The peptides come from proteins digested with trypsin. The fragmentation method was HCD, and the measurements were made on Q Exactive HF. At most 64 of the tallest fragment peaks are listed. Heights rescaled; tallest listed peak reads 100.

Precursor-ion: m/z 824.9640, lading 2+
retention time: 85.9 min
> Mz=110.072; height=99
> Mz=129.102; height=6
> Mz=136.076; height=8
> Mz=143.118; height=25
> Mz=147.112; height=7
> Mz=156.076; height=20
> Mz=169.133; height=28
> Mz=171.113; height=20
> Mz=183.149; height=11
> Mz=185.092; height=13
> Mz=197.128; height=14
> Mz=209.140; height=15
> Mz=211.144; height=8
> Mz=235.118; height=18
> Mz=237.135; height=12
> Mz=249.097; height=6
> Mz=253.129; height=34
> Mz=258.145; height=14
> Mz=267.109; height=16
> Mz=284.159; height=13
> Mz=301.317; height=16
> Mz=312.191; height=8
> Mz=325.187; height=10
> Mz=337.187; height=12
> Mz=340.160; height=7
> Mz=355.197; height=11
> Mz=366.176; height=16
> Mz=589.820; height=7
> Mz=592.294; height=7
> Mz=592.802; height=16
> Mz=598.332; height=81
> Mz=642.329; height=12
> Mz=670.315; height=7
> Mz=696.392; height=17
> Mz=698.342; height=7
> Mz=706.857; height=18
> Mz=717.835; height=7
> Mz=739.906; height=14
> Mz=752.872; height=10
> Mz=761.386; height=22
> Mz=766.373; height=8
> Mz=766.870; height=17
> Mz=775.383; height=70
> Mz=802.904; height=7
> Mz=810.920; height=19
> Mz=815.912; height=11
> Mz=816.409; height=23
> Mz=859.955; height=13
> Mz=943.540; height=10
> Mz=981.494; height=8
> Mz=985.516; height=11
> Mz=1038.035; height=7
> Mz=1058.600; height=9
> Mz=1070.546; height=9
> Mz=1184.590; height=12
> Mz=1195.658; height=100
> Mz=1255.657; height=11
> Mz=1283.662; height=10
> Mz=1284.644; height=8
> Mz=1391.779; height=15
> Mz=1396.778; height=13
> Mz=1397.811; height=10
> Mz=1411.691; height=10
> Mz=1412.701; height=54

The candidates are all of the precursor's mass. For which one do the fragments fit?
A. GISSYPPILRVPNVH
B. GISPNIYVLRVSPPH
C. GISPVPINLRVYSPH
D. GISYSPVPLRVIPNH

Best fit: C

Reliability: 99%
Peak labels:
m/z 1195.658: y10
m/z 110.072: imm(H)
m/z 598.332: y10^2
m/z 253.129: y2
m/z 169.133: internal-PV-CO
m/z 143.118: a2
m/z 156.076: y1
m/z 171.113: b2
m/z 235.118: y2-H2O
m/z 696.392: y12^2
m/z 1391.779: y12
m/z 739.906: y13^2
m/z 197.128: internal-PV
m/z 258.145: b3
m/z 284.159: internal-SPV
m/z 185.092: internal-SP
m/z 1396.778: b13
m/z 337.187: b4-H2O
m/z 985.516: y8
m/z 183.149: internal-PI-CO
m/z 355.197: b4
m/z 325.187: internal-PIN
m/z 211.144: internal-PI
m/z 136.076: imm(Y)
m/z 589.820: y10-NH3^2
m/z 340.160: y3